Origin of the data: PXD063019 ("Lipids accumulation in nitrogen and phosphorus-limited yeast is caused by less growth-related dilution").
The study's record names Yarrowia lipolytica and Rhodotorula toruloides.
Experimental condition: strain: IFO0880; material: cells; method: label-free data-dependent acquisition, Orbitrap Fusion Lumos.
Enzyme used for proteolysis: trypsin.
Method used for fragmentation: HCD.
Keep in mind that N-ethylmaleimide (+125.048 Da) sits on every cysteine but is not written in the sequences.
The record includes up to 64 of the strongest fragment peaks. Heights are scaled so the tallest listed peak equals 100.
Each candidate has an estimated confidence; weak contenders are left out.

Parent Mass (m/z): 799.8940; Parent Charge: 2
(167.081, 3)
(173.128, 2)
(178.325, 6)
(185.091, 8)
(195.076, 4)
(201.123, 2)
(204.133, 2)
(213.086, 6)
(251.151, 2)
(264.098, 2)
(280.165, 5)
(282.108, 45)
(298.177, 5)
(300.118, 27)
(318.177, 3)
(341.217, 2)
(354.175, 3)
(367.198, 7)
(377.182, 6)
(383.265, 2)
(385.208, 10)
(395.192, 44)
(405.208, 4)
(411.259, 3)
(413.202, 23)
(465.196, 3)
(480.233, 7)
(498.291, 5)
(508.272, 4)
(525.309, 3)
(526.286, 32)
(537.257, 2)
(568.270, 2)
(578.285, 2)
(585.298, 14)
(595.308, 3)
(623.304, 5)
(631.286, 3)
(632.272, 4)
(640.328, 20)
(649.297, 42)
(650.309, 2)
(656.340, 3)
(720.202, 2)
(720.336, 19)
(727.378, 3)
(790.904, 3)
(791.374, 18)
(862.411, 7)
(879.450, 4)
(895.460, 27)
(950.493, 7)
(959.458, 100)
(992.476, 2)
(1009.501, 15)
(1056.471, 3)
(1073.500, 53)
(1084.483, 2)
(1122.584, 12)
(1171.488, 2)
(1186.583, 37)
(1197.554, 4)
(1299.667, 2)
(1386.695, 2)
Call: DPSIINPAAAPM(+15.99)SNGK [firm, 99%]
Molecular formula: C67H111N19O24S; Error: -2.2 ppm; Share of listed intensity explained: 91%; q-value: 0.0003; Measured neutral mass: 1597.773 Da
Identified fragments: 173.128 = int(SI-CO); 185.091 = a2; 195.076 = b2-H2O; 201.123 = int(SI); 204.133 = y2; 213.086 = b2; 280.165 = int(PSI-H2O); 282.108 = b3-H2O; 298.177 = int(PSI); 300.118 = b3; 318.177 = y3; 341.217 = int(IIN); 354.175 = int(NPAA); 385.208 = a4; 395.192 = b4-H2O; 405.208 = y4; 411.259 = int(PSII); 413.202 = b4; 480.233 = y10++; 498.291 = a5; 508.272 = b5-H2O; 526.286 = b5; 537.257 = y11++; 585.298 = y6-CH4SO; 623.304 = b6-NH3; 631.286 = y6-H2O; 632.272 = y6-NH3; 640.328 = b6; 649.297 = y6; 720.336 = y7; 791.374 = y8; 862.411 = y9; 879.450 = b9; 895.460 = y10-CH4SO; 950.493 = b10; 959.458 = y10; 1009.501 = y11-CH4SO; 1056.471 = y11-NH3; 1073.500 = y11; 1122.584 = y12-CH4SO; 1186.583 = y12; 1299.667 = y13; 1386.695 = y14